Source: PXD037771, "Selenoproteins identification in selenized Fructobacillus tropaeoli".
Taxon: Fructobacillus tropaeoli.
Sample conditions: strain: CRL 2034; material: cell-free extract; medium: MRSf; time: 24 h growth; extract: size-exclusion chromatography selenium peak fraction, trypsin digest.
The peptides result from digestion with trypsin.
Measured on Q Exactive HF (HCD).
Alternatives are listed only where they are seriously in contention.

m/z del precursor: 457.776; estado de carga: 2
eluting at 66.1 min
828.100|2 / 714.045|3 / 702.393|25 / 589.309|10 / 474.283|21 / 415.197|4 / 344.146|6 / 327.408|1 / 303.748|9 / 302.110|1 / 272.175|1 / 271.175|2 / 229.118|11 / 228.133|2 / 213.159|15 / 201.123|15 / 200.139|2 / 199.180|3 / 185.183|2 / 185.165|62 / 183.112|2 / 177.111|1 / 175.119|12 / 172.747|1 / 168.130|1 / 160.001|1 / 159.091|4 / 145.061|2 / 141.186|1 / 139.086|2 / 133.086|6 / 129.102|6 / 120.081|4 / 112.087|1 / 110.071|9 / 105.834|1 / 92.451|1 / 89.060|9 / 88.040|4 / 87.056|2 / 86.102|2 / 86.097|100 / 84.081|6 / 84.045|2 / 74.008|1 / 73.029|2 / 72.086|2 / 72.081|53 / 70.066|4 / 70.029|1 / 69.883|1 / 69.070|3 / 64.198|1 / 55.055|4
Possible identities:
- VILDWLR, probable, 90%
Monoisotopic mass: 913.5385 Da | Explained intensity: 75% | From protein: ABC transporter ATP-binding protein (FTRO_0020810, A0A3F3GZG7) | Position in protein: 401-407 | Neutral mass: 913.537 Da | Order taken from the database: V1-I2, W5-L6
Annotation:
* 72.081 = imm V
* 86.097 = imm L/I
* 88.040 = imm D
* 112.087 = imm R-NH3
* 159.091 = imm W
* 175.119 = y1
* 185.165 = a2
* 201.123 = internal LD-CO
* 213.159 = b2
* 229.118 = internal LD
* 271.175 = y2-NH3
* 415.197 = internal LDW
* 474.283 = y3
* 589.309 = y4
* 702.393 = y5